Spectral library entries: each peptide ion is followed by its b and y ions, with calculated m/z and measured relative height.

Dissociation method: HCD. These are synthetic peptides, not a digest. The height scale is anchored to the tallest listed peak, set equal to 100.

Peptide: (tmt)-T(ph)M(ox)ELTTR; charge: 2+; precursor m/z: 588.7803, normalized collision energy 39
[175.119:100] <y1>
[276.167:26] <y2>
[377.214:30] <y3>
[411.184:33] <b1>
[490.298:68] <y4>
[558.220:2] <b2>
[619.341:31] <y5>
[687.262:12] <b3>
[766.376:9] <y6>
[800.346:5] <b4>

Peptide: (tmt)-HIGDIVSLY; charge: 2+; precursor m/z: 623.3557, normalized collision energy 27
[182.081:15] <y1>
[295.165:21] <y2>
[326.684:18] <b4^2>
[367.229:3] <b1>
[382.197:9] <y3>
[383.226:64] <b5^2>
[432.761:45] <b6^2>
[476.277:100] <b7^2>
[480.313:6] <b2>
[532.819:9] <b8^2>
[652.362:33] <b4>
[765.446:48] <b5>
[864.514:70] <b6>
[951.546:39] <b7>
[1064.630:6] <b8>

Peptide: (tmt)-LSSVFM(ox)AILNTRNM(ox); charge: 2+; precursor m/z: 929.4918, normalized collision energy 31
[280.096:13] <y2>
[343.254:100] <b1>
[430.286:44] <b2>
[436.197:8] <y3>
[517.318:44] <b3>
[537.245:14] <y4>
[616.387:77] <b4>
[651.288:15] <y5>
[763.455:50] <b5>
[789.947:32] <b12^2>
[846.969:24] <b13^2>
[910.491:24] <b6>
[948.493:14] <y8>
[981.528:19] <b7>
[1094.612:22] <b8>
[1207.696:13] <b9>
[1242.597:13] <y10>

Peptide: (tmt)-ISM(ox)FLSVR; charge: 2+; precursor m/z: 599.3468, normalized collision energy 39
[175.119:100] <y1>
[274.187:10] <y2>
[343.254:44] <b1>
[361.219:6] <y3>
[430.286:17] <b2>
[474.303:6] <y4>
[577.322:15] <b3>
[621.372:11] <y5>
[724.390:12] <b4>
[837.474:4] <b5>
[855.439:3] <y7>
[924.506:4] <b6>

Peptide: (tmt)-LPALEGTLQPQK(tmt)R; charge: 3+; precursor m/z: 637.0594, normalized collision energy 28
[175.119:4] <y1>
[343.254:36] <b1>
[379.248:4] <y4^2>
[511.344:4] <b3>
[578.854:14] <y8^2>
[624.428:7] <b4>
[643.375:4] <y9^2>
[699.917:7] <y10^2>
[735.435:7] <y11^2>
[753.471:7] <b5>
[757.488:14] <y4>
[783.962:100] <y12^2>
[868.030:4] <b12^2>
[885.547:4] <y5>
[911.540:7] <b7>
[1156.700:4] <y8>